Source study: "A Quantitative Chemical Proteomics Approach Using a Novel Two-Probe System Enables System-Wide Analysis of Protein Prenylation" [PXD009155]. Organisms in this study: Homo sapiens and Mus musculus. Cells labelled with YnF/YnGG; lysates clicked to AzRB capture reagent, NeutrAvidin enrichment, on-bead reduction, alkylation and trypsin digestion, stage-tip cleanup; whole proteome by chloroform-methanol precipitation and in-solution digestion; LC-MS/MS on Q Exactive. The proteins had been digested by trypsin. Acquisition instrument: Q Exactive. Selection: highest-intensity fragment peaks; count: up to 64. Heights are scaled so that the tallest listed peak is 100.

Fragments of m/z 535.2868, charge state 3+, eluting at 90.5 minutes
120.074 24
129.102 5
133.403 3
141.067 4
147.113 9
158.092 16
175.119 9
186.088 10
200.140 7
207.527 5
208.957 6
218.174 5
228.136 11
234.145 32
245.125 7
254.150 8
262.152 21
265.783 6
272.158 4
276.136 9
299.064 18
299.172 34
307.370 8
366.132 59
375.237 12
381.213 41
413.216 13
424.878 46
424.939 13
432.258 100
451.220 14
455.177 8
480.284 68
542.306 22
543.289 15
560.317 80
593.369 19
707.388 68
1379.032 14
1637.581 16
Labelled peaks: 175.119 = y1 +R | 262.152 = y2 +S | 375.237 = y3 +I | 432.258 = y4 +G | 560.317 = y5 +Q | 707.388 = y6 +F | 186.088 = b2 +NA | 299.172 = b3 +I | 413.216 = b4 +N | 245.125 = y2-NH3 | 542.306 = y5-H2O | 543.289 = y5-NH3 | 158.092 = a2 | 200.140 = IN-CO internal | 228.136 = IN internal | 276.136 = FQ internal
Best match: NAINIEELFQGISR (confidence 99%)
Modifications: none; Calculated mass: 1602.8366 Da; Error: +1.2 ppm; Intensity explained: 50%; Bonds covered: 9 of 13; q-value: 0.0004; Measured neutral mass: 1602.839 Da